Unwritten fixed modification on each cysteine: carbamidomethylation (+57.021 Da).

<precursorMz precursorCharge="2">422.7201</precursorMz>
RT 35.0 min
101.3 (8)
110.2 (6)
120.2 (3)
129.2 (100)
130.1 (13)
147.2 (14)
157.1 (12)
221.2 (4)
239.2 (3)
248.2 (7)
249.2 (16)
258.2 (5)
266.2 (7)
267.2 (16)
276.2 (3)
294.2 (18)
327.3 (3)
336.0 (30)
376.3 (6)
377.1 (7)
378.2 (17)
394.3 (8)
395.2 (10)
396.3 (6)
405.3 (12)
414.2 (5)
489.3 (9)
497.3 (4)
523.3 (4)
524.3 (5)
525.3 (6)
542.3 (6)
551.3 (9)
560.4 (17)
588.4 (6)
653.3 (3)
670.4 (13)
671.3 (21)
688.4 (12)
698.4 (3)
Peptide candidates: {"GVQHEFK": "99%"}
Elemental formula: C38H57N11O11
Intensity explained: 59%
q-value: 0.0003
Precursor neutral mass: 843.426 Da
Ions assigned:
110.2 immonium H
120.2 immonium F
129.2 a2
147.2 y1
157.1 b2
267.2 b3-H2O
294.2 y2
405.3 y3-H2O or b4-NH3
523.3 a5
542.3 y4-H2O
551.3 b5
560.4 y4
670.4 y5-H2O or a6
671.3 y5-NH3
688.4 y5
698.4 b6

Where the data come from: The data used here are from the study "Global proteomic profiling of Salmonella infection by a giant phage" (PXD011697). The sample comes from Salmonella phage SPN3US. Sample conditions: material: cells; medium: M9CA medium with glucose. Digestion of the proteins employed trypsin. Spectrometer: Orbitrap Fusion Lumos. Low-resolution MS/MS; allow 0.5 m/z on fragment masses.